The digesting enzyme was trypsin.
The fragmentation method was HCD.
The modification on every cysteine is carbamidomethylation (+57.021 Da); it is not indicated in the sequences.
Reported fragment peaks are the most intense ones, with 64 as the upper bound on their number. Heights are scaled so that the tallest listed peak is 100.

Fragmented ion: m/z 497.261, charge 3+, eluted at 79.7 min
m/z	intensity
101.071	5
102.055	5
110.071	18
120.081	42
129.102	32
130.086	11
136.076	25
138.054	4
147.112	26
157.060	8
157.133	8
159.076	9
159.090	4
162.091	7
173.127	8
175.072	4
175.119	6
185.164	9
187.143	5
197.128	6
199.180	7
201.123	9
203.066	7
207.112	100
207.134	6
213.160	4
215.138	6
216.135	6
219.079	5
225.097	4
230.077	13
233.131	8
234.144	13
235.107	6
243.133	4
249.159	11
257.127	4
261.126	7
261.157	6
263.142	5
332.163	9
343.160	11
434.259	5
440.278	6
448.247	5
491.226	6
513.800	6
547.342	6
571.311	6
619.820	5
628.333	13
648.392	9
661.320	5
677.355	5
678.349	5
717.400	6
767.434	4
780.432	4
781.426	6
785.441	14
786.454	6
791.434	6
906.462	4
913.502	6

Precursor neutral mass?
Take the m/z, subtract 1.00728, multiply what remains by 3, and you get 1488.761 Da.

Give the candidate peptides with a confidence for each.
1) SFNDLQHTLSLSK (confident, 99%)

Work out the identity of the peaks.
101.07 = Q immonium; 110.07 = H immonium; 120.08 = F immonium; 129.10 = y1-H2O+; 130.09 = y1-NH3+; 147.11 = y1+; 173.13 = int. LS-CO; 187.14 = int. TL-CO; 197.13 = int. TL-H2O; 201.12 = int. LS; 207.11 = a2+; 215.14 = int. TL; 216.14 = y2-H2O+; 230.08 = int. ND; 234.14 = y2+; 235.11 = b2+; 343.16 = int. NDL; 434.26 = y4+; 448.25 = y8-H2O++; 513.80 = y9++; 547.34 = y5+; 571.31 = y10++; 628.33 = y11++; 648.39 = y6+; 767.43 = y7-H2O+; 785.44 = y7+; 913.50 = y8+

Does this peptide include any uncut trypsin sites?
Missed sites: 0.

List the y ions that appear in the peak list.
y1, y2, y4, y5, y6, y7, y8, y9, y10 and y11.